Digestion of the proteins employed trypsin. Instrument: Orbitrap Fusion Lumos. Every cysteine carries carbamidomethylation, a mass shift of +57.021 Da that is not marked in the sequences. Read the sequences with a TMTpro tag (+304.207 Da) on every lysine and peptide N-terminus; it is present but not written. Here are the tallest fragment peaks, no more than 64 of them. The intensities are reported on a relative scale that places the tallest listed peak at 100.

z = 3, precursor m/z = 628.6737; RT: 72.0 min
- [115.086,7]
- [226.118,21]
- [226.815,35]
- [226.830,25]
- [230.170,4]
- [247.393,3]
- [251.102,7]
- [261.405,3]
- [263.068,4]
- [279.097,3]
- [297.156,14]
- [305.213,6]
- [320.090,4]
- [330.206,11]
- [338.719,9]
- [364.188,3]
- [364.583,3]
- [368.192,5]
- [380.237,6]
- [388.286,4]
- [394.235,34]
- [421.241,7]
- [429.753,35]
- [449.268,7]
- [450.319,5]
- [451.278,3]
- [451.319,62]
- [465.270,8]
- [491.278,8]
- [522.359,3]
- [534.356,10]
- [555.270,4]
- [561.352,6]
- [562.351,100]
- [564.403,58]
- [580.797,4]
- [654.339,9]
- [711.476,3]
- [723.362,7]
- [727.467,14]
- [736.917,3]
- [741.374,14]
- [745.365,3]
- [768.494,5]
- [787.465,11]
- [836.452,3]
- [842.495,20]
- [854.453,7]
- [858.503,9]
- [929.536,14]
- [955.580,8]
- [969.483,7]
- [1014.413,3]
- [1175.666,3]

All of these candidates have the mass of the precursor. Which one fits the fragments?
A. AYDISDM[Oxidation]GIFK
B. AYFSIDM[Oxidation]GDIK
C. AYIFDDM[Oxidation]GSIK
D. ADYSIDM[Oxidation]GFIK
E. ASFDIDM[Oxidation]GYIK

D, ADYSIDM[Oxidation]GFIK.

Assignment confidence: confident, 99%
Peak identities: y_1+ at 451.319 | y_2+ at 564.403 | y_3+ at 711.476 | y_4+ at 768.494 | b_2+ at 491.278 | b_3+ at 654.339 | b_4+ at 741.374 | b_5+ at 854.453 | b_6+ at 969.483 | b_4-H2O+ at 723.362 | b_5-H2O+ at 836.452 | internal-DM[Oxidation]G at 320.090 | internal-YSI at 364.188 | intact tag at 305.213